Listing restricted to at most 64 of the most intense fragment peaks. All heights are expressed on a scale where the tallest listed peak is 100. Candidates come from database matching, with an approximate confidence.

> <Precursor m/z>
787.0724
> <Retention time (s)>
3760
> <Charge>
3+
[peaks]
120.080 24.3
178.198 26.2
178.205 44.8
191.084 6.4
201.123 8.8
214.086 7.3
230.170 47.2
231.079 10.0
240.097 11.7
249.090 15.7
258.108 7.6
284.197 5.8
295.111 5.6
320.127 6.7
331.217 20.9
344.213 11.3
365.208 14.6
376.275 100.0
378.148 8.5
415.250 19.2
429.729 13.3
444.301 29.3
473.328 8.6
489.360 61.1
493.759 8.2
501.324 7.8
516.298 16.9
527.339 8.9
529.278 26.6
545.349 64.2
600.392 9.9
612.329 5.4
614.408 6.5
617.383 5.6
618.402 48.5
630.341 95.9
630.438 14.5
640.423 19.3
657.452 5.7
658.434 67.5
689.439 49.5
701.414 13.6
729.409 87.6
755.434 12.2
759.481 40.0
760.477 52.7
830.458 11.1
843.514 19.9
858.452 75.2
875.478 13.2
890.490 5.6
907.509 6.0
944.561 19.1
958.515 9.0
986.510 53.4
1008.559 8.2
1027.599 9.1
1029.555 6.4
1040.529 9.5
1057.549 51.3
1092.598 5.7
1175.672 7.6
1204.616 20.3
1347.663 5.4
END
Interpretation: [+229.1629]-NATNVEQAFM[+15.9949]TM[+15.9949]AAEIK[+229.1629]
ID confidence: very strong, 99%
Modifications: a TMT 6/10/11-plex tag on the N-terminus, oxidation on M10, oxidation on M12 and a TMT 6/10/11-plex tag on K17 | Formula: C95[13C]8H169N23[15N]2O33S2 | Monoisotopic mass: 2358.1965 Da | Intensity explained: 66% | From protein: Ras-related protein Rab-1B (Rab1b, Q9D1G1) | Species: Mus musculus | Measured neutral mass: 2358.195 Da | Order not shown by the fragments: none
Ions assigned: {"120.080": "immonium F", "230.170": "intact tag", "231.079": "int(M[+15.9949]T-H2O)", "240.097": "int(EQ-H2O)", "249.090": "int(M[+15.9949]T)", "258.108": "int(EQ)", "295.111": "int(FM[+15.9949])", "320.127": "int(TM[+15.9949]A)", "344.213": "b(1)", "376.275": "y(1)", "415.250": "b(2)", "489.360": "y(2)", "516.298": "b(3)", "600.392": "y(3)-H2O", "612.329": "b(4)-H2O", "618.402": "y(3)", "630.341": "b(4)", "689.439": "y(4)", "701.414": "a(5)", "729.409": "b(5)", "760.477": "y(5)", "830.458": "a(6)", "843.514": "y(6)-CH4SO", "858.452": "b(6)", "890.490": "y(6)-NH3", "907.509": "y(6)", "944.561": "y(7)-CH4SO", "958.515": "a(7)", "986.510": "b(7)", "1008.559": "y(7)", "1029.555": "a(8)", "1040.529": "b(8)-NH3", "1057.549": "b(8)", "1204.616": "b(9)"}

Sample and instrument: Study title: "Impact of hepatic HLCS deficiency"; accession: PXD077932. Origin (species): Mus musculus. The sample: run type: fraction series; material: liver; genotype: Hlcs floxed; time: 24 h fasted; tmt mix: eGFP-injected control and iCre-injected Hlcs liver knockout; fraction: 13. The enzyme used for digestion was trypsin. Acquired on Orbitrap Fusion Lumos with HCD.